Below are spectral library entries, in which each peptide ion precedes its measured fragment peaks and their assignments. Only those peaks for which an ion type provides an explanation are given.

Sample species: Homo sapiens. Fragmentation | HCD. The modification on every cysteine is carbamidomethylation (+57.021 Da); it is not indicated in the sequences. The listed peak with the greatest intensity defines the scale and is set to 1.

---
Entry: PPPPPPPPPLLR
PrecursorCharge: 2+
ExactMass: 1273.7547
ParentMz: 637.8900
data:
  - [167.120, 0.18, "a2+"]
  - [175.121, 0.11, "y1+"]
  - [195.115, 0.47, "b2+"]
  - [199.183, 0.63, "internal LL-CO"]
  - [227.178, 0.18, "internal LL"]
  - [346.730, 0.25, "y6++"]
  - [395.256, 0.60, "y7++"]
  - [443.783, 0.81, "y8++"]
  - [492.310, 1.00, "y9++"]
  - [540.837, 0.76, "y10++"]
  - [589.364, 0.43, "y11++"]
  - [595.399, 0.09, "y5+"]
  - [692.453, 0.30, "y6+"]
  - [789.506, 0.44, "y7+"]
  - [886.560, 0.68, "y8+"]
  - [983.614, 0.42, "y9+"]
  - [1080.667, 0.51, "y10+"]
ID confidence: high

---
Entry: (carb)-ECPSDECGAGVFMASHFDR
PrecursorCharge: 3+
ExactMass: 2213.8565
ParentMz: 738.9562
data:
  - [173.055, 0.61, "b1+"]
  - [175.118, 0.59, "y1+"]
  - [290.078, 0.20, "internal EC"]
  - [300.117, 0.28, "internal PSD"]
  - [333.084, 0.73, "b2+"]
  - [429.156, 0.23, "internal PSDE"]
  - [437.213, 0.30, "y3+"]
  - [505.729, 0.26, "y8++"]
  - [574.272, 0.30, "y4+"]
  - [628.261, 0.52, "y17+++"]
  - [647.802, 0.20, "y12++"]
  - [661.301, 0.72, "y5+"]
  - [681.608, 0.19, "y18+++"]
  - [727.814, 0.25, "y13++"]
  - [732.338, 0.86, "y6+"]
  - [863.379, 0.65, "y7+"]
  - [893.362, 0.29, "y16++"]
  - [941.892, 0.77, "y17++"]
  - [1010.445, 1.00, "y8+"]
  - [1166.532, 0.47, "y10+"]
  - [1294.592, 0.25, "y12+"]
ID confidence: high

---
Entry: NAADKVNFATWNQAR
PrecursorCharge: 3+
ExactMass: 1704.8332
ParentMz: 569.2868
data:
  - [101.072, 0.13, "imm Q"]
  - [120.081, 0.49, "imm F"]
  - [158.093, 0.66, "a2+"]
  - [159.092, 0.43, "imm W"]
  - [175.119, 0.12, "y1+"]
  - [186.088, 0.40, "b2+"]
  - [246.157, 0.12, "y2+"]
  - [329.158, 0.10, "y5-NH3++"]
  - [374.215, 0.11, "y3+"]
  - [414.234, 0.09, "internal ADKV"]
  - [471.233, 0.11, "y4-NH3+"]
  - [488.258, 0.79, "y4+"]
  - [674.337, 0.70, "y5+"]
  - [713.354, 0.10, "b7+"]
  - [760.882, 0.18, "y13++"]
  - [775.386, 1.00, "y6+"]
  - [846.418, 0.31, "y7+"]
  - [993.491, 0.14, "y8+"]
  - [1107.540, 0.31, "y9+"]
ID confidence: high

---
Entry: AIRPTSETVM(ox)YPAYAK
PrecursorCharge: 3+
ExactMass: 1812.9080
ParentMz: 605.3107
data:
  - [102.055, 0.17, "imm E"]
  - [129.102, 1.00, "y1-H2O+"]
  - [130.087, 0.33, "y1-NH3+"]
  - [136.076, 0.52, "imm Y"]
  - [147.113, 0.45, "y1+"]
  - [157.134, 0.17, "a2+"]
  - [200.139, 0.22, "y2-H2O+"]
  - [201.124, 0.17, "y2-NH3+"]
  - [218.150, 0.22, "y2+"]
  - [332.161, 0.26, "internal YPA"]
  - [381.215, 0.24, "y3+"]
  - [434.238, 0.17, "y4-H2O+"]
  - [438.286, 0.36, "b4+"]
  - [549.304, 0.60, "y5+"]
  - [712.368, 0.29, "y6+"]
  - [727.410, 0.15, "a7+"]
  - [755.402, 0.39, "b7+"]
  - [795.406, 0.25, "y7-CH4SO+"]
  - [828.459, 0.17, "a8+"]
  - [838.441, 0.40, "b8-H2O+"]
  - [856.456, 0.36, "b8+"]
  - [859.404, 0.28, "y7+"]
ID confidence: high